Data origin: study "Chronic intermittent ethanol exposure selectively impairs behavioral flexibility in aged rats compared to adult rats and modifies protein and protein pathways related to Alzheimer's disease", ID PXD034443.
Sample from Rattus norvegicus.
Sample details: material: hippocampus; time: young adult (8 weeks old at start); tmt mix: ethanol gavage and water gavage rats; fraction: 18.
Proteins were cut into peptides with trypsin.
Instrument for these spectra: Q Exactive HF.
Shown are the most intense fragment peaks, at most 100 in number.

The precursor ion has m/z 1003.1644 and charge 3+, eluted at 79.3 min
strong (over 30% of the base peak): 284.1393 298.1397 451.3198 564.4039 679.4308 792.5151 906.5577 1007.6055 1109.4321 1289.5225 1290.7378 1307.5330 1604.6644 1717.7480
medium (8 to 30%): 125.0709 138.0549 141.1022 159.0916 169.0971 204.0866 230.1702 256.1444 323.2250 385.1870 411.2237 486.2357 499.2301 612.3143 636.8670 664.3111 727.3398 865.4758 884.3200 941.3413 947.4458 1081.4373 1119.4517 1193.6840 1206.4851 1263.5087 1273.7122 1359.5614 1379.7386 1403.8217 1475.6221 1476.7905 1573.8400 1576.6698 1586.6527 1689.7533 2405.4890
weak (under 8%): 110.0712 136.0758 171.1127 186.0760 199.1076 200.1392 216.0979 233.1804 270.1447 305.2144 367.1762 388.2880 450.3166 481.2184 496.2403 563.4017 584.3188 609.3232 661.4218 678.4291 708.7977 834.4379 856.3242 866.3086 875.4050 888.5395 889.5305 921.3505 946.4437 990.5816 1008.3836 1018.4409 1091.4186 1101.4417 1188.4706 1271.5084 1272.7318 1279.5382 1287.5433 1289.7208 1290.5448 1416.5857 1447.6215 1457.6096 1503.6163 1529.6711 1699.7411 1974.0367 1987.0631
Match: TSGPDEC[+57.0215]HGPAPTPAELPWTNIDLK[+304.2071]
Confidence: 0.99
Molecular formula: C126[13C]7H204N32[15N]2O43S; Calculated monoisotopic mass: 3006.4718 Da; Share of listed intensity explained: 79%; Bonds covered: 15 of 24; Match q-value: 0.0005; From protein: Tectonin beta-propeller repeat-containing protein 1 (Tecpr1, Q3ZBA0); Position in protein: 474-498; Protein's organism: Rattus norvegicus; Precursor neutral mass: 3006.471 Da
Peak identities: 679.43 -> y3, 1290.74 -> y8, 451.32 -> y1, 1007.61 -> y6, 564.40 -> y2, 1717.75 -> b17, 906.56 -> y5, 1604.66 -> b16, 1109.43 -> b11, 298.14 -> internal PAE, 284.14 -> internal PW, 792.52 -> y4, 1289.52 -> b13-H2O, 1307.53 -> b13, 256.14 -> internal PW-CO, 1689.75 -> a17, 169.10 -> internal PA, 1193.68 -> y7, 1273.71 -> y8-NH3, 499.23 -> internal PWTN, 941.34 -> b9, 1475.62 -> b15, 385.19 -> internal PWT, 1586.65 -> b16-H2O, 884.32 -> b8, 411.22 -> internal PAEL, 612.31 -> internal PWTNI, 1081.44 -> a11, 159.09 -> imm W, 727.34 -> internal PWTNID, 636.87 -> y8-H2O^2, 1206.49 -> b12, 141.10 -> internal PA-CO, 1403.82 -> y9, 1576.67 -> a16, 367.18 -> internal PWT-H2O, 305.21 -> whole tag, 496.24 -> internal PTPAE, 1457.61 -> b15-H2O, 216.10 -> internal TN, 1091.42 -> b11-H2O, 1272.73 -> y8-H2O, 1447.62 -> a15, 110.07 -> imm H, 856.32 -> a8, 1699.74 -> b17-H2O, 199.11 -> internal PT, 270.14 -> internal APT, 1279.54 -> a13, 888.54 -> y5-H2O, 171.11 -> internal PT-CO, 866.31 -> b8-H2O, 889.53 -> y5-NH3, 1188.47 -> b12-H2O, 609.32 -> internal PTPAEL, 990.58 -> y6-NH3, 661.42 -> y3-H2O